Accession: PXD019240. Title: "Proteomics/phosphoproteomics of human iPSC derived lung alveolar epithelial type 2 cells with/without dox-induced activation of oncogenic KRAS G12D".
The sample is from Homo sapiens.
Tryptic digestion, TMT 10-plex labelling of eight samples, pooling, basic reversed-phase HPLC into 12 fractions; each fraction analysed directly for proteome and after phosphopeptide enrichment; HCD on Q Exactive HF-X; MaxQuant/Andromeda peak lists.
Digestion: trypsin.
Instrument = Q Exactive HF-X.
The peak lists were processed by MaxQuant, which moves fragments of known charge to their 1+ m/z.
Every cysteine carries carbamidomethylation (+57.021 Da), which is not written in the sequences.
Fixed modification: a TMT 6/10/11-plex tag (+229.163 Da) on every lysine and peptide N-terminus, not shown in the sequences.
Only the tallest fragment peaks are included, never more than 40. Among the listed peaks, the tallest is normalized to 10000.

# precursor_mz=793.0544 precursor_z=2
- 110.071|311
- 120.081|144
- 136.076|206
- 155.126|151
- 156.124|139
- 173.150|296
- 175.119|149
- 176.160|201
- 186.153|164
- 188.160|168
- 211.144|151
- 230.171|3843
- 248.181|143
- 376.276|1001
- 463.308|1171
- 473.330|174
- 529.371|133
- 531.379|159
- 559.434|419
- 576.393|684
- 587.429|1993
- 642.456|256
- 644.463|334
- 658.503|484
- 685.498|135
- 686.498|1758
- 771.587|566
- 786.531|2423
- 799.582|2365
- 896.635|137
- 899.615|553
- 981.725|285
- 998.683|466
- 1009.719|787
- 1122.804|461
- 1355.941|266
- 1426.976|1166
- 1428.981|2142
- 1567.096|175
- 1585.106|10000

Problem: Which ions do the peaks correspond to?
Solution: precursor (1585.106); whole tag (230.171); y5 (786.531); b3 (799.582); b1 (587.429); b2 (686.498); y2 (463.308); y1 (376.276); b5 (1009.719); y3 (576.393); a3 (771.587); y6 (899.615); a2 (658.503); y7 (998.683); b6 (1122.804); a1 (559.434); a5 (981.725); IP internal (211.144); b4 (896.635)

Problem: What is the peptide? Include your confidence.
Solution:
- KVIPIISK - 99%

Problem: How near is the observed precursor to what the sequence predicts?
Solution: Calculated m/z: 793.0546; error: -0.3 ppm.